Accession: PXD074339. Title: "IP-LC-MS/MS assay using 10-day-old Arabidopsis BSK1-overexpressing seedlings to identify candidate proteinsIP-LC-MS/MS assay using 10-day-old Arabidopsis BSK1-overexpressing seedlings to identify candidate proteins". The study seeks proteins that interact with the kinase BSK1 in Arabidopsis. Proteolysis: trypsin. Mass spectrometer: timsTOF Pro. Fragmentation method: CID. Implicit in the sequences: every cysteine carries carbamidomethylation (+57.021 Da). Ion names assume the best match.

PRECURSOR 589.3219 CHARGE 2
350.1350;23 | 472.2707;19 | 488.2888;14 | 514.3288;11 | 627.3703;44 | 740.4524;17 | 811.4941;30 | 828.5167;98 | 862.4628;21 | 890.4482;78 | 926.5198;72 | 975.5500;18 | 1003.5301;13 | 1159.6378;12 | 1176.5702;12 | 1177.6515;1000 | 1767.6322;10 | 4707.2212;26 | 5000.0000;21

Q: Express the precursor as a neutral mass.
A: 1176.629 Da, calculated as (m/z − 1.00728) × 2.

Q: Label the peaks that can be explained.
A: 488.2888 (y4), 828.5167 (y7 +AIR), 472.2707 (y8^2 +D), 350.1350 (b3 +SFD), 890.4482 (b8), 1003.5301 (b9 +L), 627.3703 (y5-17), 740.4524 (y6-17), 811.4941 (y7-17), 926.5198 (y8-17), 1177.6515 (precursor)

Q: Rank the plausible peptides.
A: SFDAIRAELR, probability 99%

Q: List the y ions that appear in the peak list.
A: y4, y7 and y8.

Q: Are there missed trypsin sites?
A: Missed sites: 1, after R6.

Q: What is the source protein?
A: Phospho-2-dehydro-3-deoxyheptonate aldolase 2, chloroplastic (DHS2, Q00218), residues 414 to 423; number of other genes with the same peptide: 3.